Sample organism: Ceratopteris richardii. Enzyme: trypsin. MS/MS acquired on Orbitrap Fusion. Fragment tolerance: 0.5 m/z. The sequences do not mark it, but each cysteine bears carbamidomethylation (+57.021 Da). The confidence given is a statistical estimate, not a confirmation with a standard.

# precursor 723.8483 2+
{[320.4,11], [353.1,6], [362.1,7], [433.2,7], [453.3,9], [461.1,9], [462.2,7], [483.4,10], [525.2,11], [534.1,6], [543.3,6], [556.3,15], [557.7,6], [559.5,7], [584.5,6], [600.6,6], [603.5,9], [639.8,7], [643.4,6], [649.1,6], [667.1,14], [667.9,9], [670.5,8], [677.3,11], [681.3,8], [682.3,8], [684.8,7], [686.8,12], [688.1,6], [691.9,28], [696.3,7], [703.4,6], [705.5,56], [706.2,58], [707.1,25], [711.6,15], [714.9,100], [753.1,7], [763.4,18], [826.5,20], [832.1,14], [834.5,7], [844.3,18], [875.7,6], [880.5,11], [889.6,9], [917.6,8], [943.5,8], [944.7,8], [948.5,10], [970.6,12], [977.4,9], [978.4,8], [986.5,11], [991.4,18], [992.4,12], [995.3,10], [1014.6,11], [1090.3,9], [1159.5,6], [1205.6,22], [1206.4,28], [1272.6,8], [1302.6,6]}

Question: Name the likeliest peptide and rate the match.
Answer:
1. LQTLM[Oxidation]YNNMFR (0.99)

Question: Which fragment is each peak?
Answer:
714.9 prec-H2O²⁺
1205.6 y9
844.3 y6
991.4 y7
992.4 y7+i
880.5 b7
453.3 y3
977.4 b8-NH3
603.5 y9²⁺ or b5
1272.6 b10
681.3 y5

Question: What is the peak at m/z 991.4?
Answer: m/z: 991.4 | Ion: y7 | Description: the last 7 residues (MYNNMFR), charge 1+